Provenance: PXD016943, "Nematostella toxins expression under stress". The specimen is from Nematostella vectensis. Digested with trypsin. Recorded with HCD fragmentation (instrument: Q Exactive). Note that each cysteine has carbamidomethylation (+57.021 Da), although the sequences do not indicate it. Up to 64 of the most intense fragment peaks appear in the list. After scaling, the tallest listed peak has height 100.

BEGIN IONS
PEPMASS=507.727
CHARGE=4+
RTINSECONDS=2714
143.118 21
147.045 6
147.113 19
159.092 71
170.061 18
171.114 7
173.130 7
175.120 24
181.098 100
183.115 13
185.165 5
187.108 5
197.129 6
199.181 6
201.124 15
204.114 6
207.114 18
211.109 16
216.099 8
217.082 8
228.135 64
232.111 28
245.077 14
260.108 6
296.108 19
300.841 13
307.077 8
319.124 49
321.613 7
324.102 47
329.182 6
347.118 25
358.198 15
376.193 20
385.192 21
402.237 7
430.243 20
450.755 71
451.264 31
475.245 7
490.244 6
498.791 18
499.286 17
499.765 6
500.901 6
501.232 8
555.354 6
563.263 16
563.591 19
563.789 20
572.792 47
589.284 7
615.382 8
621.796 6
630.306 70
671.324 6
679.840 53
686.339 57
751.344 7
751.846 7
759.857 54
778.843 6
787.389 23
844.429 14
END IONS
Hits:
1. YCWCVDEDGKERPGTR, 0.99
Modifications: only the fixed ones | Elemental formula: C84H126N26O29S2 | Calculated mass: 2026.8625 Da | Share of listed intensity explained: 52% | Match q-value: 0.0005 | Protein match: Thyroglobulin type-1 domain-containing protein (NEMVEDRAFT_v1g107549, A7S7C2) | Residues: 31-46 | Measured neutral mass: 2026.879 Da
Peak annotations:
* 159.092 = W immonium
* 175.120 = y1
* 207.114 = y4-17^2
* 217.082 = DE-28 internal
* 232.111 = CV-28 internal
* 245.077 = DE internal
* 260.108 = CV internal
* 296.108 = a2
* 300.841 = y8^3
* 319.124 = CW-28 internal
* 324.102 = b2
* 347.118 = CW internal
* 358.198 = y6^2
* 430.243 = y4
* 450.755 = y8^2
* 563.789 = y10-18^2
* 572.792 = y10^2
* 621.796 = y11-17^2
* 630.306 = y11^2
* 671.324 = y12-17^2
* 679.840 = y12^2
* 751.344 = y13-17^2
* 751.846 = y13-17^2 13C
* 759.857 = y13^2